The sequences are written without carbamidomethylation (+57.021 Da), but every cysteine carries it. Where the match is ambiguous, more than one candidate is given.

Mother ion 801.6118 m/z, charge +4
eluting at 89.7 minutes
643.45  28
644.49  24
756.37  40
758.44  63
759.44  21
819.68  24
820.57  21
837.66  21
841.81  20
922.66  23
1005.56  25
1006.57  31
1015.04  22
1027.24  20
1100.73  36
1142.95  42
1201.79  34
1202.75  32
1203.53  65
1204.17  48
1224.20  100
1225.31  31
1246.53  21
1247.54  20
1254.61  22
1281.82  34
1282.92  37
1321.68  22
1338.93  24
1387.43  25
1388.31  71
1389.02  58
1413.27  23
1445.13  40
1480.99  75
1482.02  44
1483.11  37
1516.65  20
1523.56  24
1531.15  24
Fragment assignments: 643.45 (z5 or c6), 758.44 (z6), 1005.56 (c10), 1100.73 (z18 2+), 1142.95 (c21 2+), 1224.20 (c22 2+), 1246.53 (z21 2+), 1281.82 (z22 2+ or c23 2+), 1445.13 (z25 2+)
Matches: {"EVANDPAGPHNEYEGIPM[Oxidation]AEEYDYVHLK": "90%"}
Modifications: oxidation on M18; Chemical formula: C141H203N35O49S; Calculated monoisotopic mass: 3202.4190 Da; Mass error: -0.3 ppm; Intensity explained: 28%; Source protein: Embryonal Fyn-associated substrate (Efs, Q64355); Position in protein: 359-386; Stretches of unproven order: E1-A3, N4-A7, G8-H10, N11-E21, D23-K28

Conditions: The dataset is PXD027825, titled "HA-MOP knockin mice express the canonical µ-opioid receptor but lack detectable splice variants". Organism: Mus musculus. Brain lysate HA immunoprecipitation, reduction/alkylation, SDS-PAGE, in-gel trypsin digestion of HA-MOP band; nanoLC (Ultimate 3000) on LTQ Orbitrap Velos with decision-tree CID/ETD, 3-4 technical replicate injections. Sample details: material: brain HA immunoprecipitate, HA-MOP gel band; genotype: HA-MOP knock-in (HA-tagged Oprm1); treatment: fentanyl; dose: 300 µg/kg i.p; time: 15 min; extract: anti-HA immunoprecipitation, in-gel tryptic digest. Enzyme used for proteolysis: trypsin. Fragment spectra were generated by ETD and measured on LTQ Orbitrap Velos. Fragments were measured at unit resolution, so match them within 0.5 m/z.